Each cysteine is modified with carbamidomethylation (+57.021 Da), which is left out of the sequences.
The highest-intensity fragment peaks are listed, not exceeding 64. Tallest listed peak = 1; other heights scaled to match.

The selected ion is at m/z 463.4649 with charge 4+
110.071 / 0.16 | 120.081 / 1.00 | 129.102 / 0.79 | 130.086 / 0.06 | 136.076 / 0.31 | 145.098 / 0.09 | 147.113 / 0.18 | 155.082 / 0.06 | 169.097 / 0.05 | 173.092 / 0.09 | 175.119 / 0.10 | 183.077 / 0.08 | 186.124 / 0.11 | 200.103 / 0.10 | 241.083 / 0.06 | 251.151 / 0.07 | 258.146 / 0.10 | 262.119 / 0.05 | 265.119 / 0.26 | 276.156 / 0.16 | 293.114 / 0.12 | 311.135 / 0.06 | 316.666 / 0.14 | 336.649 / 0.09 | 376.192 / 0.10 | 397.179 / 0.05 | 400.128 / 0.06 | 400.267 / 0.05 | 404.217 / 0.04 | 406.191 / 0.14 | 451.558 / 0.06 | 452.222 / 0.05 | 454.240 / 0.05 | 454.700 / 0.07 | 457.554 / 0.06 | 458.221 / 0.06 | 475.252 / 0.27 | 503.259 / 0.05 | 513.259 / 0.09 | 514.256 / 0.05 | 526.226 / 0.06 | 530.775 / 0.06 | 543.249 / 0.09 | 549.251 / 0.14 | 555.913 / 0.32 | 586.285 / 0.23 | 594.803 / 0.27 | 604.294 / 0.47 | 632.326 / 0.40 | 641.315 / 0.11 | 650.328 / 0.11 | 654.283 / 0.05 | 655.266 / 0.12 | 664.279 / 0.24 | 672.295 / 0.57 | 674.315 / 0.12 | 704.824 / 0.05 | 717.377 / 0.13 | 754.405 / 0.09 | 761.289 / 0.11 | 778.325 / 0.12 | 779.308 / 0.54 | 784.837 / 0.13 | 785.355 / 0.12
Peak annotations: 110.071 [imm H]; 169.097 [b2-NH3]; 175.119 [y1]; 186.124 [b2]; 376.192 [y3]; 513.259 [y4]; 514.256 [y8²⁺]; 555.913 [y13³⁺]; 641.315 [y5]; 704.824 [y11²⁺]; 754.405 [y6]; 784.837 [y12²⁺]
Putative peptide: GKPCEDHCILQHSNR
Estimated probability: 0.90
Formula: C74H119N27O25S2 | Error: -0.4 ppm | Explained intensity: 13% | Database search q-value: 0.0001 | From protein: Protein Abitram (Abitram, Q80ZQ9) | Residues: 42-56 | Species: Mus musculus | Order not fixed by the main ion series: G1-K2, E5-H7, C8-I9, S13-N14

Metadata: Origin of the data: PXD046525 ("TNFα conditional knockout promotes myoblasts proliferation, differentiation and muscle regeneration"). The analysed material came from Mus musculus. Experimental condition: material: primary myoblasts; genotype: floxed control (Tnf flox); time: 2 days differentiation; extract: cytoplasmic protein fraction. Proteolysis was carried out with trypsin. Fragmentation by HCD; spectra measured on Orbitrap Exploris 480.